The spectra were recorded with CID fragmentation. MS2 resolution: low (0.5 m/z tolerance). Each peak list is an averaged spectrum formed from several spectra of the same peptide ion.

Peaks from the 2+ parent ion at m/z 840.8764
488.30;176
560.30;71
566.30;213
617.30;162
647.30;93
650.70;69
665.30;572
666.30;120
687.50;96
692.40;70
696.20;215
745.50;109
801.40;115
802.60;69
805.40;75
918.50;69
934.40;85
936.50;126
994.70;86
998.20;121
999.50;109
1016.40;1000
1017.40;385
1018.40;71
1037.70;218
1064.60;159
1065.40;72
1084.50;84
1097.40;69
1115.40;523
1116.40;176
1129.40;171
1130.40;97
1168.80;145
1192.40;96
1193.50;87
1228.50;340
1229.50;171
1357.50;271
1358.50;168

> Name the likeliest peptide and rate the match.
LDQMEQDGVVLEAM(ox)S
Match confidence: 0.99

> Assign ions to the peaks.
1016.40 -> b(9), 665.30 -> y(6), 1115.40 -> b(10), 1017.40 -> b(9) M+1, 1228.50 -> b(11), 1357.50 -> b(12), 566.30 -> y(5), 488.30 -> b(4), 1116.40 -> b(10) M+1, 1229.50 -> b(11) M+1, 1358.50 -> b(12) M+1, 617.30 -> b(5), 1064.60 -> y(10), 936.50 -> y(9), 666.30 -> y(6) M+1, 745.50 -> b(6), 999.50 -> b(9)-NH3, 647.30 -> y(6)-H2O, 1065.40 -> y(10) M+1, 1097.40 -> b(10)-H2O, 918.50 -> y(9)-H2O

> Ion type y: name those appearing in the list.
y5, y6, y9 and y10.

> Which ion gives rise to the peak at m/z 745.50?
The ion b(6) accounts for m/z 745.50: the first 6 residues (LDQMEQ), charge 1+.

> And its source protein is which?
Transcriptional repressor MprA (mprA, P0ACR9), residues 162 to 176.

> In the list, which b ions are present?
b4, b5, b6, b9, b10, b11 and b12.